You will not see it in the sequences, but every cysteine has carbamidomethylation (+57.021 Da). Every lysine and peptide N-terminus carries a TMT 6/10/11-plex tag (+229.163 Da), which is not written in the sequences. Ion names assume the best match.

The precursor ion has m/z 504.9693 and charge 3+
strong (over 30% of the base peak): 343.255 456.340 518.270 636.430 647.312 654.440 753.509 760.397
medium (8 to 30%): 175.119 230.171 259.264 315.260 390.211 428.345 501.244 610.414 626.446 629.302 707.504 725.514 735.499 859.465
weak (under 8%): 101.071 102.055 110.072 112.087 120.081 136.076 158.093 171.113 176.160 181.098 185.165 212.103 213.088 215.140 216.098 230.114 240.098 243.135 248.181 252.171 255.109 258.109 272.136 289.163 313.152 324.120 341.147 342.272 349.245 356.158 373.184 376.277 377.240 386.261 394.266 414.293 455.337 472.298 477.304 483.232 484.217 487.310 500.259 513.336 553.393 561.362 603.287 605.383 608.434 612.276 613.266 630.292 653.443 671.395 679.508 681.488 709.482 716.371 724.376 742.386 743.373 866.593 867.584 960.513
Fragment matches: {"101.071": "immonium Q", "102.055": "immonium E", "112.087": "immonium R-17", "158.093": "y1-17", "175.119": "y1", "212.103": "internal QT-18", "215.140": "internal IE-28", "216.098": "internal TN", "230.114": "internal QT", "230.171": "cleaved tag", "240.098": "internal EQ-18", "243.135": "internal IE", "258.109": "internal EQ", "272.136": "y2-17", "289.163": "y2", "315.260": "a1", "343.255": "b1", "373.184": "y3-17", "390.211": "y3", "428.345": "a2", "456.340": "b2", "500.259": "y4-18", "501.244": "y4-17", "518.270": "y4", "553.393": "b3", "626.446": "a4", "629.302": "y5-18", "630.292": "y5-17", "636.430": "b4-18", "647.312": "y5", "654.440": "b4", "725.514": "a5", "735.499": "b5-18", "742.386": "y6-18", "743.373": "y6-17", "753.509": "b5", "760.397": "y6", "859.465": "y7", "866.593": "b6", "960.513": "y8"}
Proposed sequence: LIPTVIEQTNR [almost certain, 99%]
Formula: C64[13C]4H118N17[15N]O20
Explained intensity: 80%
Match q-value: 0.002
Source protein: ATP-dependent Clp protease proteolytic subunit (clpP, P80244)
Residues: 3-13
Taxon: Bacillus subtilis
Specificity: one end was not made by the enzyme
Stretches of unproven order: none

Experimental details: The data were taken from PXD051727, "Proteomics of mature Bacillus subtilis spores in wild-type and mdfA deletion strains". The sample was taken from Bacillus subtilis PY79. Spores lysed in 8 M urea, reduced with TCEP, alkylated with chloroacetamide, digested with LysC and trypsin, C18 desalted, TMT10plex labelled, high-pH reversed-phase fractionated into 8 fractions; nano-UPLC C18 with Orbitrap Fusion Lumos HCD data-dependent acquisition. Conditions of this sample: strain: PY79; material: mature spores; extract: high pH reversed-phase peptide fraction; fraction: 6. The proteins had been digested by trypsin.